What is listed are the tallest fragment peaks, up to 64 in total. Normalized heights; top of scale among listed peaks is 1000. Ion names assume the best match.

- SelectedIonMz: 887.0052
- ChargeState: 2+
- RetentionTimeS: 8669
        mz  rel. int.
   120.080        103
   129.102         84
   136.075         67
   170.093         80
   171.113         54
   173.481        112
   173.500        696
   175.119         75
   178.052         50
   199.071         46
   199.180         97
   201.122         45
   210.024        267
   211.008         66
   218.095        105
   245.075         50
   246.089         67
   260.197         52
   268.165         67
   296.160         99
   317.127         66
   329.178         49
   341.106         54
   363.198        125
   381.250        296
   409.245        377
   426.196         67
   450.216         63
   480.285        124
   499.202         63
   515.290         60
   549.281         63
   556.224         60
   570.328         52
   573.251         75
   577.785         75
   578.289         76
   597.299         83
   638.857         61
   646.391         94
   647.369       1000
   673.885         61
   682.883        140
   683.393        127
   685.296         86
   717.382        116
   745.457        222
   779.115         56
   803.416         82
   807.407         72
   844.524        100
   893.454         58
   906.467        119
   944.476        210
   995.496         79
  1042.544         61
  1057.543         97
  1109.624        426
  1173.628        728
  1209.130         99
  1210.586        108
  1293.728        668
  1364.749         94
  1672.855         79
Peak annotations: 175.119 y1 | 363.198 y3 | 646.391 y6 | 745.457 y7 | 844.524 y8 | 570.328 y11²⁺ | 1293.728 y13 | 647.369 y13²⁺ | 1364.749 y14 | 682.883 y14²⁺ | 296.160 b3 | 409.245 b4 | 480.285 b5 | 638.857 y13-NH3²⁺ | 673.885 y14-H2O²⁺ | 268.165 a3 | 381.250 a4 | 171.113 internal VA | 549.281 internal PGGTHV
Best hit: [Gln->pyro-Glu]-QLALAPGGTHVVALVSTR
Confidence: secure
Modifications: cyclisation to pyroglutamate on the N-terminus | Calculated mass: 1771.9945 Da | Bond coverage: 9 of 17 | Protein match: WD repeat-containing protein 81 (Wdr81, Q5ND34) | Location: 44-61 | Organism: Mus musculus

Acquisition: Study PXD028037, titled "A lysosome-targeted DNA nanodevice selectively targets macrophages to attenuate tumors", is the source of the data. The sample was obtained from Mus musculus. Cells lysed in 4% sodium deoxycholate, reduced with DTT, alkylated with iodoacetamide, trypsin digested overnight, SDC removed by TFA precipitation, desalted on Oasis HLB µElution plate; LC-MS/MS on Orbitrap Fusion Lumos. The protein sample was treated with trypsin for digestion. Precursors were fragmented using HCD; instrument: Orbitrap Fusion Lumos.